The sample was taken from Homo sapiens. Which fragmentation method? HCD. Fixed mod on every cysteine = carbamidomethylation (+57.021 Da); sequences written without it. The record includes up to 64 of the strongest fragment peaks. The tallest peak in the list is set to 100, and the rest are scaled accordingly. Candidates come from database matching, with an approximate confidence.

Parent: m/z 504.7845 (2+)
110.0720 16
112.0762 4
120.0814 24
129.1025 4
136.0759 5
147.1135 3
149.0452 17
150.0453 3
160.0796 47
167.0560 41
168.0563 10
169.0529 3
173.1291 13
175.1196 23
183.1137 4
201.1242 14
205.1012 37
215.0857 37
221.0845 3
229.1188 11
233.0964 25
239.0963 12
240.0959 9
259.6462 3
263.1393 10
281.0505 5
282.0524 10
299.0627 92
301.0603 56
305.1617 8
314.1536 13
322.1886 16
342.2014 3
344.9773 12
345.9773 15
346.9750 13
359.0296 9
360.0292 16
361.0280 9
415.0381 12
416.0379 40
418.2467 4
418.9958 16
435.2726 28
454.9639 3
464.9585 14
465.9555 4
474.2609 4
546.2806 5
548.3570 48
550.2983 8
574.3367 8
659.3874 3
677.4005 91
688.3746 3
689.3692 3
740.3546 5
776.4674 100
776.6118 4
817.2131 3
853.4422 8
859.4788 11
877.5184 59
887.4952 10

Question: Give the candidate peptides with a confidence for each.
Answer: MTVELLFR 0.99

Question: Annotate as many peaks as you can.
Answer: 120.0814 (F immonium), 173.1291 (int. TV-CO), 175.1196 (y1), 183.1137 (int. TV-H2O), 201.1242 (int. TV), 205.1012 (a2), 215.0857 (b2-H2O), 229.1188 (int. VE), 233.0964 (b2), 305.1617 (y2-NH3), 314.1536 (b3-H2O), 322.1886 (y2), 342.2014 (int. VEL), 418.2467 (y3-NH3), 435.2726 (y3), 548.3570 (y4), 659.3874 (y5-H2O), 677.4005 (y5), 776.4674 (y6), 877.5184 (y7)